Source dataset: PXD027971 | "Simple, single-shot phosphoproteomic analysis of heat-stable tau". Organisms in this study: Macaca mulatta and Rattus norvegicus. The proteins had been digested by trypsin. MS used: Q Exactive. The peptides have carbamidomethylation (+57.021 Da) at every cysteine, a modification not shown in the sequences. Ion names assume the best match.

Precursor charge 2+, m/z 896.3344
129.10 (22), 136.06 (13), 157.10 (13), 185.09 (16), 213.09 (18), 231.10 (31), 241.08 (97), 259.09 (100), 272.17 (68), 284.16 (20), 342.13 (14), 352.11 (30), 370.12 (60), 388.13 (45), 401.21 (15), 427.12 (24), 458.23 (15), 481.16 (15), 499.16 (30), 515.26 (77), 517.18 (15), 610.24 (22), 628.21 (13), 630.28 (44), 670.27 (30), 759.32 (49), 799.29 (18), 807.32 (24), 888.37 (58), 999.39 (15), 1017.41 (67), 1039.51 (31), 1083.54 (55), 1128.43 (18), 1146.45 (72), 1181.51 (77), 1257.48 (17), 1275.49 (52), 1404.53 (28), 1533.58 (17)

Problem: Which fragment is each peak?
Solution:
| m/z | ion |
|---|---|
| 401.21 | y3 |
| 458.23 | y4 |
| 515.26 | y5 |
| 630.28 | y6 |
| 759.32 | y7 |
| 888.37 | y8 |
| 1017.41 | y9 |
| 1146.45 | y10 |
| 1275.49 | y11 |
| 1404.53 | y12 |
| 1533.58 | y13 |
| 259.09 | b2 |
| 388.13 | b3 |
| 517.18 | b4 |
| 999.39 | y9-H2O |
| 1128.43 | y10-H2O |
| 1257.48 | y11-H2O |
| 241.08 | b2-H2O |
| 370.12 | b3-H2O |
| 499.16 | b4-H2O |
| 628.21 | b5-H2O |
| 231.10 | a2 |

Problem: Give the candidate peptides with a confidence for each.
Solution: EEEEEEEEEDGGPRE 99%

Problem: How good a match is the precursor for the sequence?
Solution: Compared with the calculated m/z (896.3374), the error amounts to -3.3 ppm.

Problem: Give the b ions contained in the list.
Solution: b2, b3 and b4.

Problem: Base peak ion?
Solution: m/z 259.09 represents b2, namely the first 2 residues (EE), charge 1+.

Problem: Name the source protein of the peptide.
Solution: RCG31730, isoform CRA_b (rCG_31730, A6JNL8, Rattus norvegicus), residues 204 to 218 (shared; other genes: 1).